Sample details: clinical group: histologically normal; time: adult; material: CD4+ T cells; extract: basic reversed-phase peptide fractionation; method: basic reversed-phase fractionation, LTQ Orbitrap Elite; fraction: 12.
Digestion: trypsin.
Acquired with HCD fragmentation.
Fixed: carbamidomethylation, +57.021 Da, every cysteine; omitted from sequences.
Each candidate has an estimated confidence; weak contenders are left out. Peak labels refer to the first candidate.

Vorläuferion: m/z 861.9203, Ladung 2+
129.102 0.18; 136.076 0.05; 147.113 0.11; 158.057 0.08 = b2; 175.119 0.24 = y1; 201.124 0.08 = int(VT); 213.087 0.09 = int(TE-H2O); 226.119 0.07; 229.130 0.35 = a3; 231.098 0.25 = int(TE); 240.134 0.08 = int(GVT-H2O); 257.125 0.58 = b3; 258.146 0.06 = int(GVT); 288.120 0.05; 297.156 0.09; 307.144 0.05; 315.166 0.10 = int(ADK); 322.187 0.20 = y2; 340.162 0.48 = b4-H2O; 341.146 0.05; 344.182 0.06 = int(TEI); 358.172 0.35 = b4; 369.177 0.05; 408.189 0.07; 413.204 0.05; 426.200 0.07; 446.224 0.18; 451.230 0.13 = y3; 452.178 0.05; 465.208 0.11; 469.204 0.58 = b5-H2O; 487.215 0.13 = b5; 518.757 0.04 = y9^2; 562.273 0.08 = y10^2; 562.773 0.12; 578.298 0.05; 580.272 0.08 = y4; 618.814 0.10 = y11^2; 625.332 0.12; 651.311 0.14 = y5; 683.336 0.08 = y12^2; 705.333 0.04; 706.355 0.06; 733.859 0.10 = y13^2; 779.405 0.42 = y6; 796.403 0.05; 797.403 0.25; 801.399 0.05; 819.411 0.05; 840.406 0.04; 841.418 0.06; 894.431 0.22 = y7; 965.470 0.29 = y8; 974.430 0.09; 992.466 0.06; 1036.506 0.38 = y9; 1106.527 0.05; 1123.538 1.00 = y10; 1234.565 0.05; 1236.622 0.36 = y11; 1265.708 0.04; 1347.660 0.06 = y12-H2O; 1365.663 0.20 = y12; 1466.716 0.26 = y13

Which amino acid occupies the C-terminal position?
Arginine (R).

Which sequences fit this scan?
{"[Carbamyl]-GGVTEISAADKAEEFR": "secure"}